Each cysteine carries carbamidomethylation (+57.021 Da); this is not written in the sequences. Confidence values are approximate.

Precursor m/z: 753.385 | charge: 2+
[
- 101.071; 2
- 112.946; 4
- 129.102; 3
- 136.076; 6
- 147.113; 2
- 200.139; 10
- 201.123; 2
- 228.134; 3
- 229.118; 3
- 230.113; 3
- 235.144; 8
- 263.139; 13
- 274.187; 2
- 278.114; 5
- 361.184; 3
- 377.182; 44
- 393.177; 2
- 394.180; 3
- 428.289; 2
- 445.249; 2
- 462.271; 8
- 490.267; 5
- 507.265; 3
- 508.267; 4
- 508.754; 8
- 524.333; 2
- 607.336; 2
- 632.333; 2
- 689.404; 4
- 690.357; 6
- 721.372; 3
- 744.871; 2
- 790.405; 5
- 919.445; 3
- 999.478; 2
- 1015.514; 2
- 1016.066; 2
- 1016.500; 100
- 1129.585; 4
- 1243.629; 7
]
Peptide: VYNIPESATAVGRE
Confidence in the match: 99%
Elemental formula: C65H104N18O23
Calculated mass: 1504.7522 Da
Backbone bonds with an ion: 7 of 13
Precursor neutral mass: 1504.755 Da
Peaks accounted for:
136.08 → imm(Y)
200.14 → internal NI-CO
228.13 → internal NI
235.14 → a2
263.14 → b2
278.11 → internal YN
361.18 → y3
377.18 → b3
462.27 → a4
490.27 → b4
508.75 → y10++
632.33 → y6
744.87 → p-NH3++
790.41 → y8
919.45 → y9
999.48 → y10-NH3
1016.50 → y10
1129.59 → y11
1243.63 → y12

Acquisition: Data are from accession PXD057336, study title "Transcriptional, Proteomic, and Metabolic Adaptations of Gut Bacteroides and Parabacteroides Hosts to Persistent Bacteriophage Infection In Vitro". The sample was digested using trypsin. MS/MS on Orbitrap Exploris 480, fragmentation by HCD.